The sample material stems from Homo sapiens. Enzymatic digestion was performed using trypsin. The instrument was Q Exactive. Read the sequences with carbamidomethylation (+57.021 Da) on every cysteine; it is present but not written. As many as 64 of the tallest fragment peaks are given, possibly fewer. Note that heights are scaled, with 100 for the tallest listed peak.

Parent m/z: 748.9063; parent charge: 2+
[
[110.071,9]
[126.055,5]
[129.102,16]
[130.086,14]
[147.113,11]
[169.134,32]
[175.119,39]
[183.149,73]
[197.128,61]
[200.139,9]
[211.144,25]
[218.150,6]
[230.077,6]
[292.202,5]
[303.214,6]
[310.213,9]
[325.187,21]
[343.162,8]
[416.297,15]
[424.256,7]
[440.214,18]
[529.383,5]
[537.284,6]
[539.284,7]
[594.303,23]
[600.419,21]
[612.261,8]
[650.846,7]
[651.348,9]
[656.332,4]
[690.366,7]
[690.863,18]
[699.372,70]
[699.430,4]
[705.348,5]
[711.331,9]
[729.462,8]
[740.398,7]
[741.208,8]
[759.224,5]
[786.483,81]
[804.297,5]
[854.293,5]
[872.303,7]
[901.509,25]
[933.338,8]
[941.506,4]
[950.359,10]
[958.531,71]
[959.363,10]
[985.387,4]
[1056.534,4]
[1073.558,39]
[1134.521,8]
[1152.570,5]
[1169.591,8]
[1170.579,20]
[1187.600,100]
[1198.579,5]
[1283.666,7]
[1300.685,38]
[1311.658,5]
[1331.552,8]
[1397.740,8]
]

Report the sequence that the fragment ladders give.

Precursor: m/z 748.9063; charge: 2+; neutral mass: 1495.798 Da.

The y series is read from the C-terminus and starts from water plus a proton (19.018):
y1 175.119: +156.101 = R
y2 303.214: +128.095 = K
y3 416.297: +113.083 = L/I
y4 529.383: +113.086 = L/I
y5 600.419: +71.036 = A
y6 729.462: +129.043 = E
y7 786.483: +57.021 = G
y8 901.509: +115.026 = a gap consistent with D
y9 958.531: +57.022 = G
y10 1073.558: +115.027 = D
y11 1187.600: +114.042 = N
y12 1300.685: +113.085 = L/I
y13 1397.740: +97.055 = P
Between the last y ion and the whole peptide (MH+): 99.07 = V

The b ladder begins at 1.007 (a proton) and is read from the N-terminus:
b2 197.128: +196.121 = perhaps P + V (order unknown)
b3 310.213: +113.085 = L/I
b4 424.256: +114.043 = N
b5 539.284: +115.028 = D
b7 711.331: +172.047 = perhaps D + G (order unknown)

Partial sequence: VPLNDG<115.026>GEALLKR. Read L as L or I.

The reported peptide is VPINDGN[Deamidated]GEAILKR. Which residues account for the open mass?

Gap 115.026 -> N[Deamidated] (115.027)
Its calculated mass is 1495.799 Da, and the precursor gives 1495.798.

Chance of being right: 99%
Fragment assignments:
1187.60 y11
786.48 y7
183.15 internal PI-CO
958.53 y9
699.37 y13++
197.13 b2
175.12 y1
1073.56 y10
1300.69 y12
169.13 a2
211.14 internal PI
901.51 y8
594.30 y11++
600.42 y5
325.19 internal PIN
1170.58 y11-NH3
690.86 y13-NH3++
440.21 internal PIND
416.30 y3
711.33 b7
310.21 b3
651.35 y12++ M+1
343.16 internal IND
612.26 internal PINDGN[Deamidated]
729.46 y6
1169.59 y11-H2O
1397.74 y13
650.85 y12++
424.26 b4
740.40 parent-NH3++
539.28 b5
690.37 y13-H2O++
1283.67 y12-NH3
303.21 y2
537.28 y10++
230.08 internal ND
292.20 b3-H2O
529.38 y4
941.51 y9-NH3
1056.53 y10-NH3